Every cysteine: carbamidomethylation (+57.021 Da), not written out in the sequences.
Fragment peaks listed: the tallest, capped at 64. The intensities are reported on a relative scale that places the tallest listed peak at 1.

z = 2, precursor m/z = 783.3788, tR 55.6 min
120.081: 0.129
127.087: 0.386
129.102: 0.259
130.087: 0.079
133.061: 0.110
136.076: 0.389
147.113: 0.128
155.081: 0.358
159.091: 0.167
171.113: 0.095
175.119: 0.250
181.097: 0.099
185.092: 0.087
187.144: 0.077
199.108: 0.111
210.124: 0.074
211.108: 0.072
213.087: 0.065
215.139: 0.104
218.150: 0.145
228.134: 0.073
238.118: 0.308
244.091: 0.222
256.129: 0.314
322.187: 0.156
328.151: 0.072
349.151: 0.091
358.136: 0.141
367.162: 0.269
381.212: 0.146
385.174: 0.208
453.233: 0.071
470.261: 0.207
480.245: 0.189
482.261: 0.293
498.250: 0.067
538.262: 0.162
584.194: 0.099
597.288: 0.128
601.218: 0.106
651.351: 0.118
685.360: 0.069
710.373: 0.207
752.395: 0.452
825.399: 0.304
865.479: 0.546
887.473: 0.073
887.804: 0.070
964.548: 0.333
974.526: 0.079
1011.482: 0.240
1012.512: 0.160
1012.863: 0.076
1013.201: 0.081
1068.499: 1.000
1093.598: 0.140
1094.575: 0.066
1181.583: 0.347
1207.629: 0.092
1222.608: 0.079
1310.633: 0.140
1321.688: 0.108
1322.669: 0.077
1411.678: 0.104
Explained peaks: y1 +K = 147.113 | y2 +A = 218.150 | y3 +Y = 381.212 | y4 +T = 482.261 | y5 +D = 597.288 | y6 +L = 710.373 | y7 +D = 825.399 | y8 +W = 1011.482 | y9 +G = 1068.499 | y10 +L = 1181.583 | y11 +E = 1310.633 | y12 +T = 1411.678 | b2 +GP = 155.081 | b3 +T = 256.129 | b4 +E = 385.174 | y1-H2O = 129.102 | y1-NH3 = 130.087 | b3-H2O = 238.118 | b4-H2O = 367.162 | b5-H2O = 480.245 | a2 = 127.087 | a3 = 228.134 | int LG = 171.113 | int PT-H2O = 181.097 | int PT = 199.108 | int PTE = 328.151 | Y immonium = 136.076 | W immonium = 159.091
Candidate: GPTELGWDLDTYAK (0.99)
Modified residues: none
Formula: C71H104N16O24
Monoisotopic mass: 1564.7409 Da
Precursor mass error: +1.3 ppm
From protein: Transketolase (TK) (tktB, Q0RP63)
Protein positions: 151-164

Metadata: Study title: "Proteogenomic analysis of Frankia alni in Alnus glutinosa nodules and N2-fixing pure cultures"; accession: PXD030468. Organism: Frankia alni. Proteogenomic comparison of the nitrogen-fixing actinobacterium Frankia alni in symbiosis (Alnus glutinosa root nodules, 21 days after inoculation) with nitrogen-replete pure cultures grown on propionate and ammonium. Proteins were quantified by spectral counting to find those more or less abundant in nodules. The sample: strain: ACN14a. The digesting enzyme was trypsin. Instrument used: Q Exactive HF.